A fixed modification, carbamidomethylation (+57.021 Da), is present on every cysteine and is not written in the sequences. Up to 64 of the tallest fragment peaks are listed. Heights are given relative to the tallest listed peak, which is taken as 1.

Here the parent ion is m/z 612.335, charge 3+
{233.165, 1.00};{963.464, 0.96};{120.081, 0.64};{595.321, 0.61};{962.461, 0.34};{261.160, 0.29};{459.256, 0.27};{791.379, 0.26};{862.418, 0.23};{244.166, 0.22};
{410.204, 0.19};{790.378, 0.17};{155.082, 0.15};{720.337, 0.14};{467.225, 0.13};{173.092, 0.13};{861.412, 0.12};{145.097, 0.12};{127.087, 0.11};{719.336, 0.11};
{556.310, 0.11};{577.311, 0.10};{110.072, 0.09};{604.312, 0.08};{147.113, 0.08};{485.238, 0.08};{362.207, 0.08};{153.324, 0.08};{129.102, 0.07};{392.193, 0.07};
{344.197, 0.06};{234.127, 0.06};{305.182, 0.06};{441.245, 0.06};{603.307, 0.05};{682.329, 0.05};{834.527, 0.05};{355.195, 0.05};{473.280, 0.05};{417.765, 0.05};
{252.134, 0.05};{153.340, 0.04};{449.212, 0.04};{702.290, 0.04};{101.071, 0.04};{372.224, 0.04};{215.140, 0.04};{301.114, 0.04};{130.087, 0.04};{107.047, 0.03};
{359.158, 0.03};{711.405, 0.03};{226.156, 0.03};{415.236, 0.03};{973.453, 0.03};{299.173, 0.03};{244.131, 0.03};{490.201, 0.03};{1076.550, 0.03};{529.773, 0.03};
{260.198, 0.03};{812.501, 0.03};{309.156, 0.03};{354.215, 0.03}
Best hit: DGQLHIAEHPAGHLVLK
Confidence: high, 90%
Chemical formula: C82H131N25O23
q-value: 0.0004
Precursor neutral mass: 1833.983 Da
Order taken from the database: D1-Q3, H5-H9, P10-H13, L14-V15
Peak annotations:
Imm-Q: 101.071
Imm-H: 110.072
y_1-H2O: 129.102
y_1-NH3: 130.087
y_1: 147.113
y_2: 260.198
b_3: 301.114
y_8++: 417.765
b_13++: 682.329
y_13++: 711.405
y_8: 834.527

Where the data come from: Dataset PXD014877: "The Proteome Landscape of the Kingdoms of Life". Recorded for this sample: organism: Gallus gallus; fraction: high-pH fraction 7. Digested with trypsin. Setup: Q Exactive, HCD.